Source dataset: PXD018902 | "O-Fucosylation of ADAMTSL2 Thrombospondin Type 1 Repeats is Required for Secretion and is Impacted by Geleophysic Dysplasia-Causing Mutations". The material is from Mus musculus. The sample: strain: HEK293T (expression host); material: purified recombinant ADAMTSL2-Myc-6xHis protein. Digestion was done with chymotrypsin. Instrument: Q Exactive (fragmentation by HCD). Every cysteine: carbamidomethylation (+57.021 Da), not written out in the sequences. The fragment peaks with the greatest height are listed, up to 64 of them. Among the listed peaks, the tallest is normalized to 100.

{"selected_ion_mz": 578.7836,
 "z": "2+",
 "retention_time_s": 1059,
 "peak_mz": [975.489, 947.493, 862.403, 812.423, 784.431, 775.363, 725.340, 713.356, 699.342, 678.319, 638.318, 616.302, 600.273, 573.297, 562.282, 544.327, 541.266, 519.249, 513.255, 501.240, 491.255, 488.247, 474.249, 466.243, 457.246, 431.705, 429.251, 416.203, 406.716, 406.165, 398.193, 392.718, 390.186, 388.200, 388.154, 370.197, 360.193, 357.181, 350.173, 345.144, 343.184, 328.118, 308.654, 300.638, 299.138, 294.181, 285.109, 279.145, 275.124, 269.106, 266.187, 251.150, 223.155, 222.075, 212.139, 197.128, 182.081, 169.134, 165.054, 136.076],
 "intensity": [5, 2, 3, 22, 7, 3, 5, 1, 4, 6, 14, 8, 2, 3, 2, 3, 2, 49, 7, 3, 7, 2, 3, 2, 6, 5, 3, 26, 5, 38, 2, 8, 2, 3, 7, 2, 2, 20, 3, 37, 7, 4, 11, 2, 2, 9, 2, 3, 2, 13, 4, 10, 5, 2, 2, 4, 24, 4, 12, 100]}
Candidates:
  MHHLPPVYY (confident, 99%)
Modifications: none
Precursor mass error: -0.8 ppm
Cleavages seen: 7 of 8
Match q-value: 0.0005
Taxon: Mus musculus
Precursor neutral mass: 1155.553 Da
Termini: one end was not made by the enzyme
Order not shown by the fragments: M1-H2
Interpreted peaks: 136.076 = imm(Y), 519.249 = b4, 406.165 = b3, 345.144 = y2, 182.081 = y1, 812.423 = b7, 357.181 = b6 2+, 638.318 = y5, 269.106 = b2, 308.654 = b5 2+, 251.150 = internal HL, 294.181 = internal PPV, 616.302 = b5, 491.255 = a4, 388.154 = b3-H2O, 784.431 = a7, 457.246 = internal PPVY, 406.716 = b7 2+, 975.489 = b8, 223.155 = internal HL-CO, 197.128 = internal PV, 169.134 = internal PV-CO, 501.240 = b4-H2O, 947.493 = a8, 360.193 = internal PVY, 488.247 = b8 2+, 541.266 = y4, 275.124 = internal HH, 713.356 = b6